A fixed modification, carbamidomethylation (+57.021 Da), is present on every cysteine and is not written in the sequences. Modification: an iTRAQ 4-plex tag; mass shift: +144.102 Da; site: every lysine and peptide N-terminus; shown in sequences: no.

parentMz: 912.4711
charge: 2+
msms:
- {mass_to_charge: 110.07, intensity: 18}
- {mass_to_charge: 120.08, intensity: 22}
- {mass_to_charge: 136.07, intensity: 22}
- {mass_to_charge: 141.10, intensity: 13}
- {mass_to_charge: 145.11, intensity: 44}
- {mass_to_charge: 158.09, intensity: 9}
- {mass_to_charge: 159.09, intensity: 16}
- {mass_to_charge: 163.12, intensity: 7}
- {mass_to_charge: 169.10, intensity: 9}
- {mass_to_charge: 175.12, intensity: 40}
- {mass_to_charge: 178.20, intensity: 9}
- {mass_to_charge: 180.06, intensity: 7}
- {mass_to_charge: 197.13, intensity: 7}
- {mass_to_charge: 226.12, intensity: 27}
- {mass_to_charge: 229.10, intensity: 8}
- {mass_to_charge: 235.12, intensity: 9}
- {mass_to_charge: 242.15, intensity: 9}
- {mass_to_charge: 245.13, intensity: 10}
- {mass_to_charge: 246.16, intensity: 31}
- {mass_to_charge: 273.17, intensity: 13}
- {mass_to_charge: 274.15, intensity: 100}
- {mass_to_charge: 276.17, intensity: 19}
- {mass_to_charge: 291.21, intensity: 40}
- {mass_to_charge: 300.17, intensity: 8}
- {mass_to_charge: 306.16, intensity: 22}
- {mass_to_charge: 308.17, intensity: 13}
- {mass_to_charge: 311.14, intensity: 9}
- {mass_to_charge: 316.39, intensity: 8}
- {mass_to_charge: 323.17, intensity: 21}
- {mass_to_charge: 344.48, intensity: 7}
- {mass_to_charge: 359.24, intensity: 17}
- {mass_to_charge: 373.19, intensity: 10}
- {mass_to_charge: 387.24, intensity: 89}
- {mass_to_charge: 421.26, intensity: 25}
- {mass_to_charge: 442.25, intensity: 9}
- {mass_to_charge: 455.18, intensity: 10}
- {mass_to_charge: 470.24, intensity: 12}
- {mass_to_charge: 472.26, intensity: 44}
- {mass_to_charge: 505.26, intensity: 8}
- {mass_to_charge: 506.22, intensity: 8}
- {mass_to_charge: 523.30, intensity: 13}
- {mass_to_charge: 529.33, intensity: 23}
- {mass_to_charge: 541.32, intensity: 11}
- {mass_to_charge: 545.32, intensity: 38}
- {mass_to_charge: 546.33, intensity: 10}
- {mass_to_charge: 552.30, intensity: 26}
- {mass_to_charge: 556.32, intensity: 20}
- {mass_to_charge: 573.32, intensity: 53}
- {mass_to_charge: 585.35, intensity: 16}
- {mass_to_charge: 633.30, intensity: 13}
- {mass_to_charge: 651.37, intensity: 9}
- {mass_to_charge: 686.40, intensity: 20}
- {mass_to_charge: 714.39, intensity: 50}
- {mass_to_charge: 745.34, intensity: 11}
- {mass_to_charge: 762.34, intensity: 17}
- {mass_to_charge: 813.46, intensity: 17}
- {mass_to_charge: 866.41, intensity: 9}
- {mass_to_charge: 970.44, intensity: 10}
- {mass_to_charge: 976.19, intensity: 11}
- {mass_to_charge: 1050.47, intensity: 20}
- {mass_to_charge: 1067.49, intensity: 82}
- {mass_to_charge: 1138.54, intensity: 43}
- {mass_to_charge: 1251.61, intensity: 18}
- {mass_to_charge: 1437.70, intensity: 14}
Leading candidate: EIWLAPPQFYEMR
Estimated confidence: 99%
Could also be: none in contention
Calculated mass: 1822.9198 Da
Mass error: +4.3 ppm
Share of listed intensity explained: 63%
Bond coverage: 9 of 12
Protein match: Acyl-coenzyme A diphosphatase NUDT19 (Nudt19, P11930)
Position in protein: 232-244
Species: Mus musculus
Annotated peaks: y1 +R 175.12 | y2 +M 306.16 | y5 +FYE 745.34 | y7 +PQ 970.44 | y8 +P 1067.49 | y9 +A 1138.54 | y10 +L 1251.61 | y11 +W 1437.70 | b1 +E 274.15 | b2 +I 387.24 | b3 +W 573.32 | b4 +L 686.40 | y1-17 158.09 | y8-17 1050.47 | a1 246.16 | a2 359.24 | a3 545.32 | int(AP-28) 141.10 | int(AP) 169.10 | int(PQ) 226.12 | int(IW) 300.17 | int(FY) 311.14 | int(PPQ) 323.17 | int(PQF) 373.19 | int(PPQF) 470.24 | int(PPQFY) 633.30 | int(PPQFYE) 762.34 | imm(F) 120.08 | imm(Y) 136.07 | imm(W) 159.09 | intact tag 145.11

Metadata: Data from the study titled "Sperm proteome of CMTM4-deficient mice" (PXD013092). Sampled organism(s): Mus musculus. Conditions of this sample: material: sperm; itraq mix: Cmtm4 knockout and wild type. Digestion of the proteins employed trypsin. The measurements were made on Q Exactive.